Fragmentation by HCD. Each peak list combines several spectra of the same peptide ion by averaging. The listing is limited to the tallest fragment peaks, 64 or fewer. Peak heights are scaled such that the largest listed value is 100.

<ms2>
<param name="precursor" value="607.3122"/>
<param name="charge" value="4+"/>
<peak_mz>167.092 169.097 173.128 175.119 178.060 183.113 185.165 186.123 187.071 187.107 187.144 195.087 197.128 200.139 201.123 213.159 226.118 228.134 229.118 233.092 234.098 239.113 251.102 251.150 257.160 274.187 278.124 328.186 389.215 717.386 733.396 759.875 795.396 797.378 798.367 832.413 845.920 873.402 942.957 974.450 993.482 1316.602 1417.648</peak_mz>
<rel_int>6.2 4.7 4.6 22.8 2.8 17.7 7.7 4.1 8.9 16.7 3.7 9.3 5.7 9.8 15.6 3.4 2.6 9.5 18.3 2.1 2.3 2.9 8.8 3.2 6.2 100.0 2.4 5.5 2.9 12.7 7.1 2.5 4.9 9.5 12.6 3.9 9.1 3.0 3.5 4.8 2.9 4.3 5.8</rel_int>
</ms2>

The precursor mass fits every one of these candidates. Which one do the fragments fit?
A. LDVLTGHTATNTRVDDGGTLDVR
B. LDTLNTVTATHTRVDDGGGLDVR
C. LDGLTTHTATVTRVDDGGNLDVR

LDVLTGHTATNTRVDDGGTLDVR, choice A. Series b and y, matched ions: 12 for A, 5 for B and 5 for C.

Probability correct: 0.99
Marked peaks: int. GH-CO (167.092) | y1 (175.119) | int. VL-CO (185.165) | int. GH (195.087) | a2 (201.123) | int. VL (213.159) | b2 (229.118) | int. HT (239.113) | y2-NH3 (257.160) | y2 (274.187) | b3 (328.186) | y3 (389.215) | y7 (717.386) | y14(2+) (759.875) | y15(2+) (795.396) | y8 (832.413) | y16(2+) (845.920) | y18(2+) (942.957) | y19(2+) (993.482)